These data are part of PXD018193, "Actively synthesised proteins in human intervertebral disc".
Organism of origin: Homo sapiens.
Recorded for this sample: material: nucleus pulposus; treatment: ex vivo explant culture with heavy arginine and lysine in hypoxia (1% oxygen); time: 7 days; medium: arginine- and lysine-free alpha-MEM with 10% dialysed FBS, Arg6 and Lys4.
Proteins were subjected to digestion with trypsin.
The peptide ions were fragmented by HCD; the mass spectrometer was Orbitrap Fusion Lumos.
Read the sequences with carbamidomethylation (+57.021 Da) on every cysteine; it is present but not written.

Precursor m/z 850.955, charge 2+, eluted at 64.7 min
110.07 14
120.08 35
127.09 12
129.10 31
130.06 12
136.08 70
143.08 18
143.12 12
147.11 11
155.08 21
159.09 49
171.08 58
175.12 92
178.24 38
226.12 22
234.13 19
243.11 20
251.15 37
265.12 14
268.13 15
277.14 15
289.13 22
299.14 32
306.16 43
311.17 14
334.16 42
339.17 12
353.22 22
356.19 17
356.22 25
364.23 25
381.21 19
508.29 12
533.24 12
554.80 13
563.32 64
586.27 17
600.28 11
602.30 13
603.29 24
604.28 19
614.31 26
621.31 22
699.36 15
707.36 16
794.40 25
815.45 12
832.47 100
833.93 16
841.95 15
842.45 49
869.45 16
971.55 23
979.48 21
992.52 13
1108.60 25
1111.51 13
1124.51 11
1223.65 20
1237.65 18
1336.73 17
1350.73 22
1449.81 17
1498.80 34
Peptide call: WFLQ(deam)HRPQVGYIR - very high, 99%
Molecular formula: C81H117N23O18
Intensity explained: 46%
Bonds covered: 6 of 12
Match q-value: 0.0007
Neutral mass: 1699.895 Da
Fragment matches:
110.07 14 imm H
120.08 35 imm F
127.09 12 ?
129.10 31 ?
130.06 12 ?
136.08 70 imm Y
143.08 18 ?
143.12 12 ?
147.11 11 ?
155.08 21 ?
159.09 49 imm W
171.08 58 ?
175.12 92 y1
178.24 38 ?
226.12 22 PQ internal
234.13 19 ?
243.11 20 ?
251.15 37 ?
265.12 14 ?
268.13 15 ?
277.14 15 ?
289.13 22 ?
299.14 32 ?
306.16 43 a2
311.17 14 ?
334.16 42 b2
339.17 12 ?
353.22 22 ?
356.19 17 ?
356.22 25 ?
364.23 25 ?
381.21 19 ?
508.29 12 y4
533.24 12 ?
554.80 13 y9-NH3++
563.32 64 y9++
586.27 17 ?
600.28 11 ?
602.30 13 ?
603.29 24 ?
604.28 19 ?
614.31 26 ?
621.31 22 ?
699.36 15 ?
707.36 16 b11++
794.40 25 ?
815.45 12 y7-NH3
832.47 100 y7
833.93 16 ?
841.95 15 parent-H2O++
842.45 49 parent-NH3++
869.45 16 b6
971.55 23 y8-NH3
979.48 21 ?
992.52 13 ?
1108.60 25 y9-NH3
1111.51 13 ?
1124.51 11 ?
1223.65 20 ?
1237.65 18 y10-NH3
1336.73 17 ?
1350.73 22 y11-NH3
1449.81 17 ?
1498.80 34 ?